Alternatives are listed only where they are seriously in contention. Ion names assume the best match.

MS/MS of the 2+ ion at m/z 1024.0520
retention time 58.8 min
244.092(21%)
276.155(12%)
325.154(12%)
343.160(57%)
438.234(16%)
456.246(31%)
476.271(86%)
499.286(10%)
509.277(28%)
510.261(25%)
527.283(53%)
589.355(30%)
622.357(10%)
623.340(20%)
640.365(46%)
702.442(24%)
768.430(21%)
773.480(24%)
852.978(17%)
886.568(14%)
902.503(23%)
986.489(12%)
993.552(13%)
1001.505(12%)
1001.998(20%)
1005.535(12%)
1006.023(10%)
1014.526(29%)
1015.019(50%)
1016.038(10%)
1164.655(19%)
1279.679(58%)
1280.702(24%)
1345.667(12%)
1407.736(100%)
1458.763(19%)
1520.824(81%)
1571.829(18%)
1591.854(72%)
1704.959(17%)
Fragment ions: 276.16 y2 +EK, 476.27 y4 +SL, 589.36 y5 +I, 702.44 y6 +L, 773.48 y7 +A, 886.57 y8 +L, 1164.66 y10 +DY, 1279.68 y11 +D, 1407.74 y12 +Q, 1520.82 y13 +L, 1591.85 y14 +A, 1704.96 y15 +L, 852.98 y15(2+), 902.50 y16(2+) +V, 244.09 b2 +EN, 343.16 b3 +V, 456.25 b4 +L, 527.28 b5 +A, 640.37 b6 +L, 768.43 b7 +Q, 1345.67 b12, 1458.76 b13 +L, 1571.83 b14 +I, 325.15 b3-H2O, 438.23 b4-H2O, 509.28 b5-H2O, 510.26 b5-NH3, 622.36 b6-H2O, 623.34 b6-NH3, 499.29 a5
Peptide: ENVLALQDDYLALISLEK
Chance of being right: 99%
Mods: none
Molecular formula: C92H151N21O31
Theoretical neutral mass: 2046.0885 Da
Error: +0.5 ppm
Matched intensity: 83%

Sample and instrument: Sample conditions: run type: standard. Ions fragmented via HCD. Origin: chemical peptide synthesis.